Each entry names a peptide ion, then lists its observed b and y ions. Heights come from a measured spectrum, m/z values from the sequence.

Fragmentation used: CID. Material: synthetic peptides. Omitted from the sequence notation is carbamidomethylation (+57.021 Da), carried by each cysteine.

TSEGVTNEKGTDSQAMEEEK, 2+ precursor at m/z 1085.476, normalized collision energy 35
318.130: 1 b3 / 375.151: 1 b4 / 405.198: 4 y3 / 474.219: 5 b5 / 502.238: 2 b10++ / 534.241: 12 y4
575.267: 1 b6 / 584.245: 1 y10++ / 610.276: 1 b12++ / 665.281: 16 y5 / 676.804: 2 y12++ / 689.310: 3 b7
717.821: 1 b14++ / 736.318: 18 y6 / 741.325: 2 y13++ / 753.339: 3 b15++ / 798.346: 1 y14++ / 818.353: 13 b8
848.870: 11 y15++ / 864.377: 5 y7 / 898.404: 4 y16++ / 926.915: 43 y17++ / 946.448: 9 b9 / 947.902: 5 b18++
951.409: 96 y8 / 991.436: 11 y18++ / 1003.469: 13 b10 / 1034.952: 4 y19++ / 1066.436: 13 y9 / 1104.517: 5 b11
1167.483: 15 y10 / 1219.544: 70 b12 / 1224.505: 100 y11 / 1306.576: 3 b13 / 1352.600: 38 y12 / 1434.634: 9 b14
1481.642: 13 y13 / 1505.671: 9 b15 / 1595.685: 15 y14 / 1636.712: 10 b16 / 1696.733: 20 y15 / 1765.755: 8 b17
1795.801: 1 y16 / 1852.823: 3 y17 / 1894.797: 9 b18

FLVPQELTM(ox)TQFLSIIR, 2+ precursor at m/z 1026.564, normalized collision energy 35
288.203: 1 y2 / 360.228: 1 b3 / 401.287: 2 y3 / 457.281: 1 b4 / 488.319: 3 y4 / 489.293: 1 y8++
585.340: 1 b5 / 601.403: 2 y5 / 613.334: 1 y10++ / 714.382: 1 b6 / 748.472: 5 y6 / 798.427: 1 y13++
827.466: 2 b7 / 846.953: 100 y14++ / 876.530: 2 y7 / 896.487: 9 y15++ / 928.514: 2 b8 / 953.029: 1 y16++
977.578: 5 y8 / 1075.549: 2 b9 / 1124.613: 2 y9 / 1176.597: 1 b10 / 1225.661: 5 y10 / 1304.656: 2 b11
1338.745: 3 y11 / 1451.724: 2 b12 / 1467.788: 2 y12 / 1564.808: 2 b13 / 1595.846: 1 y13 / 1651.840: 1 b14
1692.899: 5 y14 / 1764.924: 1 b15 / 1791.967: 1 y15 / 1878.008: 1 b16

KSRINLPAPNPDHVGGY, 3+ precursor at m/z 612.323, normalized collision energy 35
182.081: 6 y1 / 216.134: 1 b2 / 239.103: 3 y2 / 243.163: 1 b4++ / 296.124: 6 y3 / 300.185: 1 b5++
324.143: 1 y6++ / 356.727: 6 b6++ / 372.235: 2 b3 / 372.669: 2 y7++ / 395.193: 10 y4 / 405.253: 11 b7++
440.772: 78 b8++ / 478.217: 100 y9++ / 485.319: 2 b4 / 489.298: 10 b9++ / 513.736: 13 y10++ / 532.251: 7 y5
546.320: 43 b10++ / 562.262: 23 y11++ / 594.846: 7 b11++ / 599.362: 4 b5 / 618.804: 1 y12++ / 647.278: 1 y6
652.359: 14 b12++ / 712.446: 38 b6 / 720.889: 21 b13++ / 732.367: 1 y14++ / 744.331: 65 y7 / 770.423: 39 b14++
798.934: 8 b15++ / 809.499: 2 b7 / 810.418: 3 y15++ / 827.445: 17 b16++ / 853.934: 33 y16++ / 858.374: 10 y8
880.536: 86 b8 / 955.427: 63 y9 / 977.589: 1 b9 / 1026.464: 7 y10 / 1091.632: 1 b10 / 1123.517: 6 y11
1236.601: 1 y12 / 1463.728: 1 y14

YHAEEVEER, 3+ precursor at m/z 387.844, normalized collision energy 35
175.119: 9 y1 / 217.106: 5 y3++ / 251.108: 1 b4++ / 266.640: 14 y4++ / 301.130: 3 b2 / 304.162: 25 y2
315.630: 13 b5++ / 331.161: 1 y5++ / 365.164: 61 b6++ / 372.167: 2 b3 / 395.682: 1 y6++ / 429.685: 18 b7++
431.201: 1 y7++ / 433.204: 100 y3 / 494.206: 7 b8++ / 501.209: 5 b4 / 532.273: 13 y4 / 630.252: 21 b5
661.315: 1 y5 / 729.320: 6 b6 / 858.363: 1 b7

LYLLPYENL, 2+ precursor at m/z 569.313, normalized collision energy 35
246.145: 2 y2 / 277.155: 2 b2 / 375.187: 1 y3 / 390.239: 23 b3 / 503.323: 62 b4 / 538.251: 4 y4
600.376: 2 b5 / 635.304: 100 y5 / 748.388: 4 y6 / 763.439: 2 b6 / 861.472: 1 y7 / 892.482: 5 b7
1006.524: 2 b8

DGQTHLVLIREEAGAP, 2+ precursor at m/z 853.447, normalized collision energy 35
244.129: 1 y3 / 301.114: 1 b3 / 315.166: 1 y4 / 444.209: 1 y5 / 478.264: 1 y9++ / 489.274: 1 b9++
527.798: 1 y10++ / 539.221: 2 b5 / 567.325: 1 b10++ / 573.251: 2 y6 / 584.340: 1 y11++ / 631.846: 2 b11++
652.305: 3 b6 / 696.367: 3 b12++ / 703.394: 2 y13++ / 729.353: 5 y7 / 731.886: 11 b13++ / 751.373: 5 b7
760.397: 10 b14++ / 767.423: 1 y14++ / 795.915: 100 b15++ / 795.934: 100 y15++ / 842.437: 5 y8 / 864.457: 1 b8
955.521: 6 y9 / 977.541: 4 b9 / 1054.589: 3 y10 / 1133.643: 2 b10 / 1167.673: 3 y11 / 1262.685: 1 b11
1304.732: 1 y12 / 1391.728: 1 b12 / 1405.780: 1 y13 / 1462.765: 1 b13 / 1519.786: 1 b14 / 1590.823: 1 b15
1590.860: 1 y15

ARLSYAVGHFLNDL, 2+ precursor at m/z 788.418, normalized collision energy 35
228.146: 1 b2 / 247.129: 1 y2 / 341.230: 1 b3 / 361.172: 2 y3 / 381.219: 1 b7++ / 408.206: 1 y7++
428.262: 2 b4 / 474.256: 2 y4 / 478.259: 13 b9++ / 493.259: 1 y9++ / 551.793: 25 b10++ / 591.325: 6 b5
608.335: 16 b11++ / 618.306: 1 y11++ / 621.324: 7 y5 / 662.362: 11 b6 / 665.357: 21 b12++ / 674.848: 1 y12++
722.870: 100 b13++ / 752.899: 1 y13++ / 758.383: 7 y6 / 761.430: 37 b7 / 815.405: 18 y7 / 818.452: 12 b8
914.473: 7 y8 / 955.511: 28 b9 / 985.510: 5 y9 / 1102.579: 14 b10 / 1148.573: 1 y10 / 1215.663: 6 b11
1235.605: 1 y11 / 1329.706: 1 b12 / 1348.690: 2 y12 / 1444.733: 1 b13

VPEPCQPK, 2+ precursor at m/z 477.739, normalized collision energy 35
147.113: 1 y1 / 197.128: 3 b2 / 244.166: 4 y2 / 266.631: 1 y4++ / 315.157: 1 y5++ / 326.171: 6 b3
372.224: 1 y3 / 379.679: 1 y6++ / 423.224: 1 b4 / 428.205: 100 y7++ / 532.255: 1 y4 / 583.254: 1 b5
629.308: 34 y5 / 711.313: 2 b6 / 758.350: 12 y6 / 808.366: 1 b7 / 855.403: 4 y7

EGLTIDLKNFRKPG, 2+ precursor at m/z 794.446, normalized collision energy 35
300.155: 3 b3 / 301.187: 5 y3 / 401.203: 4 b4 / 423.751: 3 y7++ / 457.288: 12 y4 / 480.293: 29 y8++
514.287: 3 b5 / 537.806: 8 y9++ / 566.306: 2 b10++ / 594.348: 13 y10++ / 604.357: 21 y5 / 629.314: 16 b6
644.356: 12 b11++ / 644.872: 32 y11++ / 701.414: 23 y12++ / 708.404: 100 b12++ / 718.399: 61 y6 / 729.925: 49 y13++
742.398: 6 b7 / 756.930: 13 b13++ / 846.494: 40 y7 / 870.493: 4 b8 / 959.578: 100 y8 / 984.536: 6 b9
1074.605: 56 y9 / 1131.604: 5 b10 / 1187.690: 14 y10 / 1287.706: 12 b11 / 1288.737: 10 y11 / 1401.821: 1 y12
1415.801: 10 b12 / 1458.843: 1 y13